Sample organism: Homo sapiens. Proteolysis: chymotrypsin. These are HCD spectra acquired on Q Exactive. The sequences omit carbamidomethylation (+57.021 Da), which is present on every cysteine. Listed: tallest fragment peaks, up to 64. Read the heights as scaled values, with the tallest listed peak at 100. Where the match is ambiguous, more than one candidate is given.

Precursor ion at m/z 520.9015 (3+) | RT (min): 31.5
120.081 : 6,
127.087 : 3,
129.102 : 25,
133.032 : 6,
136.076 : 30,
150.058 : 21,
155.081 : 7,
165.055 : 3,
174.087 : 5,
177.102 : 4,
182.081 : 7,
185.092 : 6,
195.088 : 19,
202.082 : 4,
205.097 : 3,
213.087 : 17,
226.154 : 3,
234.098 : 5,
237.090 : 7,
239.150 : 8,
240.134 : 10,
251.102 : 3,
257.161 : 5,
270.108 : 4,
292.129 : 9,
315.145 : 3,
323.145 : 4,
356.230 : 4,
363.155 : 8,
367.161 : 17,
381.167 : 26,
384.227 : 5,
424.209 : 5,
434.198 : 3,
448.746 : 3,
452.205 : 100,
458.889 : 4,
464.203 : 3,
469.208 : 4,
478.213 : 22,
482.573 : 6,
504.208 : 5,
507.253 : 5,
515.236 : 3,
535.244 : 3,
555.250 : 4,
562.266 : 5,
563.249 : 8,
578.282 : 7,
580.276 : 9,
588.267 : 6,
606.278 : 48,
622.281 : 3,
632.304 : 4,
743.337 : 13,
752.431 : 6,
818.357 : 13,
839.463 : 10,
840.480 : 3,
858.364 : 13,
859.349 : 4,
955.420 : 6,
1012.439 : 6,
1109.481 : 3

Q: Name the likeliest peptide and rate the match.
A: HGWAPGPDYQKSSM
Estimated confidence: 0.99

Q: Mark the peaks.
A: 127.09 = internal PG-CO; 136.08 = Imm-Y; 150.06 = y(1); 155.08 = internal PG; 182.08 = b(3)-H2O++; 185.09 = internal PD-CO; 195.09 = b(2); 213.09 = internal PD; 237.09 = y(2); 257.16 = internal QK; 270.11 = internal GPD; 292.13 = internal YQ; 315.15 = internal GWA; 363.16 = b(3)-H2O; 367.16 = internal PGPD; 381.17 = b(3); 424.21 = a(4); 434.20 = b(4)-H2O; 452.21 = b(4); 469.21 = y(8)-H2O++; 478.21 = y(8)++; 504.21 = internal PDYQ; 507.25 = internal YQKS; 562.27 = y(5)-H2O; 563.25 = y(5)-NH3; 578.28 = a(6); 580.28 = y(5); 588.27 = b(6)-H2O; 606.28 = b(6); 632.30 = internal PDYQK; 743.34 = y(6); 818.36 = b(8); 858.36 = y(7); 955.42 = y(8); 1012.44 = y(9); 1109.48 = b(10)

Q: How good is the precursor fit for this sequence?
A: Theoretical m/z = 520.9015, thus error = 0.0 ppm.

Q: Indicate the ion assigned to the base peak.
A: The peak at m/z 452.205 is assigned to b(4), which represents the first 4 residues (HGWA), charge 1+.

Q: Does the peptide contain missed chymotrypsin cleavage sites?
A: After W3 and Y9; 2 in total.